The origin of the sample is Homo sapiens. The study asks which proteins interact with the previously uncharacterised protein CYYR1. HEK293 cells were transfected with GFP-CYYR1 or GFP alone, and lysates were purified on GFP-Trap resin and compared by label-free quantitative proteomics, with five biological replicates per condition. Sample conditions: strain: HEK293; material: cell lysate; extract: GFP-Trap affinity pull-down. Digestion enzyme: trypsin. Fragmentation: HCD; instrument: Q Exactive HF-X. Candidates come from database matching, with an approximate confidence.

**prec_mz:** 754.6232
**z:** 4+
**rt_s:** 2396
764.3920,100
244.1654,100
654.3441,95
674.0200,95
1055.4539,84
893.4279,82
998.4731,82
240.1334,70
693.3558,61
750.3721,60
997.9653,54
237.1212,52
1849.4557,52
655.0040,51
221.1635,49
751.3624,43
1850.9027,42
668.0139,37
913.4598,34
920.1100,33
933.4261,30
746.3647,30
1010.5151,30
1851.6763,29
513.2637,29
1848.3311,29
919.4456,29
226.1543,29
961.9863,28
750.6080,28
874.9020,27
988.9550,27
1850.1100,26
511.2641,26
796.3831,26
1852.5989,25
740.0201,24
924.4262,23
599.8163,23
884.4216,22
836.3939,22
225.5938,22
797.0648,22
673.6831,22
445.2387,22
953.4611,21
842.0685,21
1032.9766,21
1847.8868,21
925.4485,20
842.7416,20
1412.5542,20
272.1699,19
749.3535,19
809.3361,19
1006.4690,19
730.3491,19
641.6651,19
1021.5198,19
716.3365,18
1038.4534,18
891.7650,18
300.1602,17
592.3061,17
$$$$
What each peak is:
- 244.1654: y2
- 445.2387: y4
- 592.3061: y5
- 693.3558: y6
- 764.3920: y7
- 893.4279: y8
- 1021.5198: y9
- 511.2641: y9 2+
- 654.3441: y17 3+
- 796.3831: y21 3+
- 842.0685: y22 3+
- 920.1100: y24 3+
- 716.3365: b7
- 1055.4539: b10
- 997.9653: b18 2+
- 751.3624: b20 3+
- 226.1543: y2-H2O
- 240.1334: b3-H2O
- 874.9020: b16-H2O 2+
- 1847.8868: b17-H2O
- 988.9550: b18-H2O 2+
- 750.3721: parent-NH3 4+
- 998.4731: b18 2+ isotope
Possible peptides:
* GTVSFHSHSDHRFLGTVEKEATFSNPK (prob. 0.90)
Mods: none; Theoretical neutral mass: 3014.4635 Da; Precursor mass error: +0.1 ppm; Matched intensity: 49%; Bonds covered: 12 of 26; Protein: Cold shock domain-containing protein E1 (CSDE1, O75534); Position in protein: 416-442; Taxon: Homo sapiens; Measured neutral mass: 3014.464 Da; Order not fixed by the main ion series: G1-V3, S4-F5, H8-D10, H11-E18, S24-N25, P26-K27